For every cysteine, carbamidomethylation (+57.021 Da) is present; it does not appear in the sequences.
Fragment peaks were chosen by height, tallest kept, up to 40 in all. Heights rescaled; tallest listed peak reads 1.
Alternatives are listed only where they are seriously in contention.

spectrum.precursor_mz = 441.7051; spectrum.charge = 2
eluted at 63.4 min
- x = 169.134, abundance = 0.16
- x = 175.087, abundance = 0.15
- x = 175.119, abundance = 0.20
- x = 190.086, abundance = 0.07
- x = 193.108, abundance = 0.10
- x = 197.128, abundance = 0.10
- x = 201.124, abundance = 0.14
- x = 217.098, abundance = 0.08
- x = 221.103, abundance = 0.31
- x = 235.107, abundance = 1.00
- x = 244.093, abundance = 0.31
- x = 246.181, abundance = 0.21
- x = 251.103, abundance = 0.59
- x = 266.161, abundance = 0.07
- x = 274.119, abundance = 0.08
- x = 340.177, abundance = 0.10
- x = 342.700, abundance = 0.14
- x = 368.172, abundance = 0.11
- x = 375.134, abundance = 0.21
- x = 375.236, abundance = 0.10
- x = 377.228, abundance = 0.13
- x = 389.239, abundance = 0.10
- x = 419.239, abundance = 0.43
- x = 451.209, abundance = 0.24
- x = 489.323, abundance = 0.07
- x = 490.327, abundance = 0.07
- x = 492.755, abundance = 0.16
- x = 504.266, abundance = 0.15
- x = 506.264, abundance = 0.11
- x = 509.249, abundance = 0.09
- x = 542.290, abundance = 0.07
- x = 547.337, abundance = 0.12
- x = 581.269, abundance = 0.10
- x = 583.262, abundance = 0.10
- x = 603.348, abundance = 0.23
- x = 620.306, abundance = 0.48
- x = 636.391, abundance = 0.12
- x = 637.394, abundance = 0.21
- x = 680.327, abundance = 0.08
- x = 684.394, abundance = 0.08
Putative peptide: DFNEMVK
Reliability: very likely, 95%
Close rivals: none
Precursor error: +0.4 ppm
Matched intensity: 29%
Bonds covered: 4 of 6
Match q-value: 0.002
Species: Aquifex aeolicus
Observed mass: 881.396 Da
Peptide ends: one end was not made by the enzyme
Stretches of unproven order: D1-F2, V6-K7
Matched peaks: a2 (235.107), y5 (620.306), y2 (246.181), NEM internal (375.134), y3 (377.228), y4 (506.264)

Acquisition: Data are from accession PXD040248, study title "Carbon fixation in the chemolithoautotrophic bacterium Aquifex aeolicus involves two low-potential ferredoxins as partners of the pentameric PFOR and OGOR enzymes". In terms of species, the sample is from Aquifex aeolicus. Conditions of this sample: strain: VF5; material: cells; medium: SME mineral medium with thiosulfate under H2/CO2; time: late exponential phase; extract: total protein extract (5% SDS), S-Trap digestion. Protein cleavage by trypsin. The fragmentation method was HCD, and the measurements were made on Q Exactive.